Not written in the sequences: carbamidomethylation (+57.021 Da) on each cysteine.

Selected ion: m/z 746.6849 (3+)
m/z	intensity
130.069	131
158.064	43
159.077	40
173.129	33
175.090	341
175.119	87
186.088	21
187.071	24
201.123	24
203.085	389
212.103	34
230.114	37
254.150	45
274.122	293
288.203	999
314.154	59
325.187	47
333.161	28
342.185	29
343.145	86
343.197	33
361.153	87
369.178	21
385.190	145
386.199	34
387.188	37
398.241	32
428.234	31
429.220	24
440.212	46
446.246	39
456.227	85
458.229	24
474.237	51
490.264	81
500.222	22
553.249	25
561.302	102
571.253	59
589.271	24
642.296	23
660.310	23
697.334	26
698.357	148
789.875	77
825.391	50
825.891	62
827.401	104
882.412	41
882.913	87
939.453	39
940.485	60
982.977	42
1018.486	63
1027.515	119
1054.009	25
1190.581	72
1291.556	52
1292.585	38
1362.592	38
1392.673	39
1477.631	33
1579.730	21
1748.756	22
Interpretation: MAASLN[Deamidated]AGETTYSLEHASDLR (prob. 0.99)
Formula: C93H148N26O36S | Explained intensity: 80% | Source protein: Rabenosyn-5 (RBSN, Q9H1K0) | Position in protein: 299-319 | Protein's organism: Homo sapiens | Order not fixed by the main ion series: G8-E9, S18-D19
Peak identities:
130.069	131	?
158.064	43	?
159.077	40	AS internal
173.129	33	SL-CO internal
175.090	341	a2
175.119	87	y1
186.088	21	?
187.071	24	N[Deamidated]A internal
201.123	24	SL internal
203.085	389	b2
212.103	34	AAS-H2O internal
230.114	37	AAS internal
254.150	45	?
274.122	293	b3
288.203	999	y2
314.154	59	?
325.187	47	?
333.161	28	a4
342.185	29	?
343.145	86	b4-H2O
343.197	33	AASL internal
361.153	87	b4
369.178	21	?
385.190	145	?
386.199	34	y3-NH3
387.188	37	ASLN[Deamidated] internal
398.241	32	?
428.234	31	?
429.220	24	?
440.212	46	?
446.246	39	a5
456.227	85	b5-H2O
458.229	24	?
474.237	51	b5
490.264	81	y4
500.222	22	?
553.249	25	?
561.302	102	y5
571.253	59	b6-H2O
589.271	24	b6
642.296	23	b7-H2O
660.310	23	b7
697.334	26	?
698.357	148	y6
789.875	77	y14++
825.391	50	y15++
825.891	62	y15++ 13C
827.401	104	y7
882.412	41	?
882.913	87	y16++
939.453	39	y17++
940.485	60	y8
982.977	42	y18++
1018.486	63	y19++
1027.515	119	y9
1054.009	25	y20++
1190.581	72	y10
1291.556	52	?
1292.585	38	?
1362.592	38	?
1392.673	39	y12
1477.631	33	?
1579.730	21	?
1748.756	22	b17

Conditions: Source organism: Homo sapiens. The digestion used trypsin. The method of fragmentation was HCD.